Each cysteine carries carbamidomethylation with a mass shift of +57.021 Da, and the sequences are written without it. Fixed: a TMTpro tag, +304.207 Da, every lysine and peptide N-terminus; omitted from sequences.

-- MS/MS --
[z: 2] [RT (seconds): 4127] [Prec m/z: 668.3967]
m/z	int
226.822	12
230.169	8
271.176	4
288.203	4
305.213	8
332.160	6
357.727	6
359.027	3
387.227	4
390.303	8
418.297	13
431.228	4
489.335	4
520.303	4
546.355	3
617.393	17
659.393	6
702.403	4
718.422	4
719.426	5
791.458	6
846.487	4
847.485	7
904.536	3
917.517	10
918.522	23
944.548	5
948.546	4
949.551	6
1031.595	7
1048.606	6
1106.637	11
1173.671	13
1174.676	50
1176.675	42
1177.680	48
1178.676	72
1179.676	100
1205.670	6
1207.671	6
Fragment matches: 288.20 = y2 +LR, 944.55 = y10, 520.30 = b3 +SGA, 791.46 = b6 +LSA, 904.54 = b7 +L, 1048.61 = b9 +GS, 271.18 = y2-NH3, 702.40 = b5-H2O, 659.39 = precursor-H2O++, 305.21 = tag ion
ID: SGALSALGSLR
Conf.: 0.90
PTMs: only the fixed ones
Monoisotopic mass: 1334.7843 Da
Error: -4.0 ppm
Bonds covered: 5 of 10
Protein's organism: Bdellovibrio bacteriovorus
Measured neutral mass: 1334.779 Da
Probably co-isolated: IAGAPYAVLR (2+, m/z 667.91): 489.34 = b2, 546.36 = b3, 617.39 = b4, 718.42 = y6, 846.49 = y8, 917.52 = y9, 948.55 = b7

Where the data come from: Biological source: Bdellovibrio bacteriovorus HD100. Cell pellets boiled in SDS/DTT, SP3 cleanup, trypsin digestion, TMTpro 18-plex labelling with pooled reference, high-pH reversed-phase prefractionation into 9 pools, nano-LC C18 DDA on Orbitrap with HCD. Sample conditions: strain: HD100 and K-12 MG1655; material: cell pellet; genotype: wild type; medium: Ca/HEPES buffer. Proteins were proteolysed with trypsin. The measurements were made on Orbitrap Fusion Lumos.